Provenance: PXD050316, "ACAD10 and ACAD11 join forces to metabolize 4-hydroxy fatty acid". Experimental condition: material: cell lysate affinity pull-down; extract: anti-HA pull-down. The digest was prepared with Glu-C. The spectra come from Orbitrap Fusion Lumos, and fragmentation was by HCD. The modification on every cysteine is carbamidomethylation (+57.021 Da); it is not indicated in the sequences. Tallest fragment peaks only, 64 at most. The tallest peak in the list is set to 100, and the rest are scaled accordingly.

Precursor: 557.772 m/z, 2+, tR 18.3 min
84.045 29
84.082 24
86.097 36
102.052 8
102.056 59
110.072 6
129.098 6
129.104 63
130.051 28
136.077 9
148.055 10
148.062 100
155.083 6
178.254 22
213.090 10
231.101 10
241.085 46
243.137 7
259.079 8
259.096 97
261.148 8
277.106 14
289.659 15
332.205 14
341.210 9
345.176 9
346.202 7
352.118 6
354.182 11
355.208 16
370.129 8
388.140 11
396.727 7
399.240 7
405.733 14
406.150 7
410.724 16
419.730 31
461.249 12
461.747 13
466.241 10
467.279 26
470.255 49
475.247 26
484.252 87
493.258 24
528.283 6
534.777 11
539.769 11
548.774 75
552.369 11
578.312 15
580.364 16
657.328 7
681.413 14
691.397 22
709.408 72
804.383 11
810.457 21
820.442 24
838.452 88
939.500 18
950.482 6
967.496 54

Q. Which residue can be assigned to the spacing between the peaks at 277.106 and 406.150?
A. The difference is 129.044, which corresponds to glutamate (E), residue mass 129.043.

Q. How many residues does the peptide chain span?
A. It has 9 residues.

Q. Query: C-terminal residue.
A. The residue is glutamate (E).

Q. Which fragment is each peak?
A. y1 (148.062) | y2-18 (259.096) | b7 (838.452) | b8(2+) (484.252) | parent-18(2+) (548.774) | b6 (709.408) | E immonium (102.056) | b8 (967.496) | L/I immonium (86.097) | b7(2+) (419.730) | a1 (84.045) | y1-18 (130.051) | b8-18(2+) (475.247) | b4 (467.279) | y8-18(2+) (493.258) | b7-18 (820.442) | K-17 immonium (84.082) | b6-18 (691.397) | a7 (810.457) | a8 (939.500) | b6(2+) (355.208) | b5 (580.364) | b7-18(2+) (410.724) | a6 (681.413) | y2 (277.106) | y3-18 (388.140) | y6 (804.383) | a5 (552.369) | int LE (243.137) | b6-18(2+) (346.202) | int RLE (399.240) | y3 (406.150) | int RLEE (528.283) | a2 (155.083)

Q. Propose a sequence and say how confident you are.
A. (pyro)-QAKRLEEEE (near certain, 99%)

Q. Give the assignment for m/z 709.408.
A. The signal at m/z 709.408 is annotated b6: the first 6 residues (QAKRLE), charge 1+.